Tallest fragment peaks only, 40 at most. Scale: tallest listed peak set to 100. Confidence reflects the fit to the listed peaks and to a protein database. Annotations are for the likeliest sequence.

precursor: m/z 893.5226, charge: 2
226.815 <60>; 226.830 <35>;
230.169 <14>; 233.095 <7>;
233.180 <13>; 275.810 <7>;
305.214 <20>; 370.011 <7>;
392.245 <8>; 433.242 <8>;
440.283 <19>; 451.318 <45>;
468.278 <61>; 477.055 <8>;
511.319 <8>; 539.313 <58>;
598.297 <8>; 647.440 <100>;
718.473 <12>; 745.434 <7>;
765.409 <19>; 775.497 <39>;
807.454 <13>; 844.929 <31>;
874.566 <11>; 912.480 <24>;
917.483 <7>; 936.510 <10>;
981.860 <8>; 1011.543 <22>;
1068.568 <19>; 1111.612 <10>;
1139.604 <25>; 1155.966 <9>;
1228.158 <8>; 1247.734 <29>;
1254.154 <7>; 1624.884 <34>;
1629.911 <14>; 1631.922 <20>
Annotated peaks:
intact tag 305.214
a1 440.283
y1 451.318
b1 468.278
y7^2+ 511.319
b2 539.313
y3 647.440
y4 718.473
b4 765.409
y5 775.497
y6 874.566
b5 912.480
b6 1011.543
b7 1068.568
a8 1111.612
b8 1139.604
y9 1247.734
Interpretation: (+304.21)-YAPEFVGAPVK(+304.21) [near certain, 99%]
Mods: a TMTpro tag on the N-terminus and a TMTpro tag on K11; Formula: C73[13C]14H134N14[15N]4O21; Precursor mass error: -0.9 ppm; Explained intensity: 60%; Bonds covered: 8 of 10; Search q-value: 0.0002; Protein: Uncharacterized protein (Bd1307, Q6MNF0); Order not shown by the fragments: P3-E4, P9-V10

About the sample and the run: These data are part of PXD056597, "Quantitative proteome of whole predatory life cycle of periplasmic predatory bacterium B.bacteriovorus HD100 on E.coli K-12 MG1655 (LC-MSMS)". The sample was sourced from Bdellovibrio bacteriovorus HD100. Sample details: strain: HD100 and K-12 MG1655; material: cell pellet; genotype: wild type; medium: Ca/HEPES buffer. The protease used was trypsin. Analysis was carried out on Orbitrap Fusion Lumos.